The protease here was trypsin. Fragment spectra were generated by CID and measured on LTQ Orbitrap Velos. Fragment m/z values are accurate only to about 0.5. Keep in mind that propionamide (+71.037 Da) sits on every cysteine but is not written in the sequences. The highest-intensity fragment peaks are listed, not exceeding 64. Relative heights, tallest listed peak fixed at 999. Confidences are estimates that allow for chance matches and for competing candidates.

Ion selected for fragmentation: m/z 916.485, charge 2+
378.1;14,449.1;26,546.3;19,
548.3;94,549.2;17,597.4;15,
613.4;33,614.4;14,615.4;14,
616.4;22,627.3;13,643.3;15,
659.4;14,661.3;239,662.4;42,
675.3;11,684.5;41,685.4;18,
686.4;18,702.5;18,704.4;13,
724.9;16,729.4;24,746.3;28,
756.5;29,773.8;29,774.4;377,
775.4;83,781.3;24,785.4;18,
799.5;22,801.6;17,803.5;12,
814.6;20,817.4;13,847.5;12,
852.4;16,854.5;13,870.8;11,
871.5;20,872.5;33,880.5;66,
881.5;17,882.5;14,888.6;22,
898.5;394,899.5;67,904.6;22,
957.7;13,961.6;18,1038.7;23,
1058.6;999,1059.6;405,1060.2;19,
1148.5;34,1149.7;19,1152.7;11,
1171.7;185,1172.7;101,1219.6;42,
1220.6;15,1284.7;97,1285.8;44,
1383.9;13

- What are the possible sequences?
  - DFDAVIIPGGYAPDILR, 99%

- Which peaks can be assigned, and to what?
  449.1: b4, 548.3: b5, 549.2: b5 iso1, 613.4: y5, 614.4: y5 iso1, 661.3: b6, 662.4: b6 iso1, 684.5: y6, 685.4: y6 iso1, 746.3: a7, 756.5: b7-H2O, 774.4: b7, 775.4: b7 iso1, 904.6: y8, 1058.6: y10, 1059.6: y10 iso1, 1148.5: b11, 1149.7: b11 iso1, 1171.7: y11, 1172.7: y11 iso1, 1219.6: b12, 1220.6: b12 iso1, 1284.7: y12, 1285.8: y12 iso1

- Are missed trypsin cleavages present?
  The peptide contains none.

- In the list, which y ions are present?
  y5, y6, y8, y10, y11 and y12.

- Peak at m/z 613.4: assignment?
  That peak, m/z 613.4, is y5: the last 5 residues (PDILR), charge 1+.

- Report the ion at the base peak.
  m/z 1058.6 represents y10, namely the last 10 residues (PGGYAPDILR), charge 1+.